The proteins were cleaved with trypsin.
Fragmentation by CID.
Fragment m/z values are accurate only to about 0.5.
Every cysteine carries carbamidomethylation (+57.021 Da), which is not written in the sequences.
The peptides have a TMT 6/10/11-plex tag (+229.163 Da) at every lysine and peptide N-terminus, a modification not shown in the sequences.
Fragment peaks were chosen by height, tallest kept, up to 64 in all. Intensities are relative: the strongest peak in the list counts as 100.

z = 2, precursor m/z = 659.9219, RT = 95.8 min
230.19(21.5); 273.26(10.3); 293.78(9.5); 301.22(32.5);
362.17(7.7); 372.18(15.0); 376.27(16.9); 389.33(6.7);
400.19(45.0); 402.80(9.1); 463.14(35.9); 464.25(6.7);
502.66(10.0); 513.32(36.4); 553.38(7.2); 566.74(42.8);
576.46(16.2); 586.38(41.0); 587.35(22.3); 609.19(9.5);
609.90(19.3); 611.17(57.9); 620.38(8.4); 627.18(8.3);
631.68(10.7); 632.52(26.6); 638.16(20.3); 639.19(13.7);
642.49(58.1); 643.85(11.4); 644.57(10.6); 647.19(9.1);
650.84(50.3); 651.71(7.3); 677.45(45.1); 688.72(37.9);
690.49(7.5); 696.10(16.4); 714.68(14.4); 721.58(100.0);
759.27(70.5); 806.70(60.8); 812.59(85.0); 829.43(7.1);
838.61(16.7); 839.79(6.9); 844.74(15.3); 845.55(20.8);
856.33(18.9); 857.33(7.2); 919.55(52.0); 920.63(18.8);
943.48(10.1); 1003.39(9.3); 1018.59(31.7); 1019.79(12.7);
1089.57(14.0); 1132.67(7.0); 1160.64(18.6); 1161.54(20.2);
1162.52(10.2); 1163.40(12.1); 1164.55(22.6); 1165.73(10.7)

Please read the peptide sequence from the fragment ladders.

Precursor: m/z 659.9219; charge: 2+; neutral mass: 1317.829 Da.

y ladder, read from the C-terminal end, beginning with water plus a proton (19.018):
y1 376.27: +357.25 = K(+229.16)
y2 463.14: +86.87 = S
y3 576.46: +113.32 = L/I
y4 677.45: +100.99 = T
y6 919.55: +242.10 = possibly E + L/I, or N + Q
y7 1018.59: +99.04 = V
Beyond the last y ion, up to the whole peptide (MH+): 300.25 = A with the terminal +229.16

b ladder, read from the N-terminal end, beginning with a proton (1.007):
b1 301.22: +300.21 = A with the terminal +229.16
b2 400.19: +98.97 = V
b3 513.32: +113.13 = L/I
b4 642.49: +129.17 = E
b(n) 943.48: +300.99 = possibly D + W
Between the last b ion and the whole peptide (MH+ - H2O): 357.35 = K(+229.16)

The peptide that matches is AVIETLSK, with a calculated mass of 1317.827 Da. The steps do not tell L from I, so the letters chosen there are not shown by the ladders.

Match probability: 0.99
Matched peaks: 273.26 [a1]; 301.22 [b1]; 372.18 [a2]; 376.27 [y1]; 400.19 [b2]; 463.14 [y2]; 464.25 [y2 isotope]; 513.32 [b3]; 576.46 [y3]; 642.49 [b4]; 650.84 [p-H2O²⁺]; 677.45 [y4]; 919.55 [y6]; 920.63 [y6 isotope]; 943.48 [b7]; 1018.59 [y7]; 1019.79 [y7 isotope]